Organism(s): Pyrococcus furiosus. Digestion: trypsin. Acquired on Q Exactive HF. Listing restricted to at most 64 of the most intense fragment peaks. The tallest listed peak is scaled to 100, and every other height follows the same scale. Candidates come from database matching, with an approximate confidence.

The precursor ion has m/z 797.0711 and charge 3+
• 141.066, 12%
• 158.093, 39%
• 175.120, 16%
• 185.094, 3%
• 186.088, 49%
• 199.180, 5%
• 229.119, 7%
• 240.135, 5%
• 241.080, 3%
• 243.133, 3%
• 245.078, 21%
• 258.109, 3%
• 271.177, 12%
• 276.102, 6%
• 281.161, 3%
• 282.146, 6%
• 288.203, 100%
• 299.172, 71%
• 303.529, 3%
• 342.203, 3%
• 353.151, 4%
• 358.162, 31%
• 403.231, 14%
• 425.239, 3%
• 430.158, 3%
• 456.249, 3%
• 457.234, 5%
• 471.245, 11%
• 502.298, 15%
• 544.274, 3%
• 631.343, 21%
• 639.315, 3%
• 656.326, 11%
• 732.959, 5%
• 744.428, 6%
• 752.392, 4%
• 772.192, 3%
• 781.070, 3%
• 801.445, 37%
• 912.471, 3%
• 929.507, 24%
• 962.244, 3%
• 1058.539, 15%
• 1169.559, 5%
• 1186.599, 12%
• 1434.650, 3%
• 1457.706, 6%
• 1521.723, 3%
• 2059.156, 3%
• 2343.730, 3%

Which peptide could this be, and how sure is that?
NAIIDEIVSTM[+15.9949]QEQGLEVDIR
Match probability: 0.99

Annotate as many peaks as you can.
158.093 a(2), 175.120 y(1), 186.088 b(2), 229.119 int. ID, 243.133 int. EI, 245.078 int. DE, 258.109 int. QE, 271.177 a(3), 276.102 int. M[+15.9949]Q, 281.161 b(3)-H2O, 282.146 b(3)-NH3, 288.203 y(2), 299.172 b(3), 342.203 int. IID, 358.162 int. IDE, 403.231 y(3), 456.249 y(8)-H2O++, 471.245 int. IIDE, 502.298 y(4), 631.343 y(5), 656.326 b(6), 744.428 y(6), 801.445 y(7), 929.507 y(8), 1058.539 y(9), 1186.599 y(10), 1521.723 y(13)

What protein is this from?
DNA-directed RNA polymerase subunit Rpo1C (rpo1C, Q8U0M5), residues 285 to 305.

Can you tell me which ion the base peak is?
The peak at m/z 288.203 is the ion y(2), which here means the last 2 residues (IR), charge 1+.

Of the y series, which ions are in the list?
y1, y2, y3, y4, y5, y6, y7, y8, y9, y10 and y13.

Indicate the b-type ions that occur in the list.
b2, b3 and b6.